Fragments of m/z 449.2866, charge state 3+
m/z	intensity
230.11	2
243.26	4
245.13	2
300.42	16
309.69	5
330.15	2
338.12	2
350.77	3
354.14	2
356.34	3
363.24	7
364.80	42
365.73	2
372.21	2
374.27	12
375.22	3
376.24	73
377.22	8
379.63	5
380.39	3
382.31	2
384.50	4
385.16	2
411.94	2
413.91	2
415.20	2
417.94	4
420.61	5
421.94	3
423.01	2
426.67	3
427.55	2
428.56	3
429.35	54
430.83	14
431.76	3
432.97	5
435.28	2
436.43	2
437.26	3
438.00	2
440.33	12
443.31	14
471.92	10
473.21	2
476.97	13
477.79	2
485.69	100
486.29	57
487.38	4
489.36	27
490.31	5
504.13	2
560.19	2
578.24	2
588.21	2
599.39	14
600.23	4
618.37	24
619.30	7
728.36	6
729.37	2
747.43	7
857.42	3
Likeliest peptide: QK[TMT6plex]LEEIK[TMT6plex]
Conf.: highly likely, 95%
Next best: -
Chemical formula: C55[13C]8H110N12[15N]2O17 | Theoretical neutral mass: 1344.8382 Da | Explained intensity: 80% | Neutral mass: 1344.838 Da
Marked peaks:
b(3)^2 300.42
y(3)^2 309.69
b(4)^2 364.80
y(4)^2 374.27
y(1) 376.24
y(1)+i 377.22
b(5)^2 429.35
y(5)^2 430.83
precursor-H2O^3 443.31
b(6)-H2O^2 476.97
b(6)^2 485.69
b(2) 486.29
b(2)+i 487.38
y(2) 489.36
y(2)+i 490.31
b(3) 599.39
b(3)+i 600.23
y(3) 618.37
y(3)+i 619.30
b(4) 728.36
y(4) 747.43
b(5) 857.42

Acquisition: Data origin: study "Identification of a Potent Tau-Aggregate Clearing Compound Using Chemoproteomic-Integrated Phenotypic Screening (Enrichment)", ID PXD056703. The sample derives from Homo sapiens. The sample: strain: SH-SY5Y; material: cell lysate; extract: streptavidin enrichment of probe-labelled proteins. The digestion used trypsin. Run on Orbitrap Fusion Lumos, fragmented with CID. Fragment tolerance: 0.5 m/z.